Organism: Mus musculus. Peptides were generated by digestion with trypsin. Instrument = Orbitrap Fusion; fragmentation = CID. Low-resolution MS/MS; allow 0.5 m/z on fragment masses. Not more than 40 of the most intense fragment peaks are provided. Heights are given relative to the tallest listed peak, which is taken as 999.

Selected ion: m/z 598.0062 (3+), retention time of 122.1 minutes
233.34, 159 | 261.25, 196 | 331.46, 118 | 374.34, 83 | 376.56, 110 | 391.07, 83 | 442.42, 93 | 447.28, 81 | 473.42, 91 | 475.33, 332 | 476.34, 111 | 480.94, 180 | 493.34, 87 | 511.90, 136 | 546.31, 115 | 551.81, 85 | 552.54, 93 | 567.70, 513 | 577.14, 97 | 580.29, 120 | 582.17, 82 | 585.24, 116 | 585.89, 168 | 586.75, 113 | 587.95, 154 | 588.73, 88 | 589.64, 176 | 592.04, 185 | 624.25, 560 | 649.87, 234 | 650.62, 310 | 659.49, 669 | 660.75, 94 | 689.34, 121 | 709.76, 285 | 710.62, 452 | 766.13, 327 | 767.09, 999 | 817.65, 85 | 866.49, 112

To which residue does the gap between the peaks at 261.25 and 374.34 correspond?
It works out to 113.09, which fits leucine or isoleucine (L/I) (residue mass 113.08).

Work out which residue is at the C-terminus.
Lysine, K.

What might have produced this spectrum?
FIITALPSIYHC(cam)K(tmt)
How sure: 95%
Close rivals: nothing close

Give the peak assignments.
233.34 [a2], 261.25 [b2], 374.34 [b3], 376.56 [y1], 475.33 [b4], 476.34 [b4 iso1], 546.31 [b5], 567.70 [y7 2+], 624.25 [y8 2+], 659.49 [b6 or y9 2+], 766.13 [y11 2+]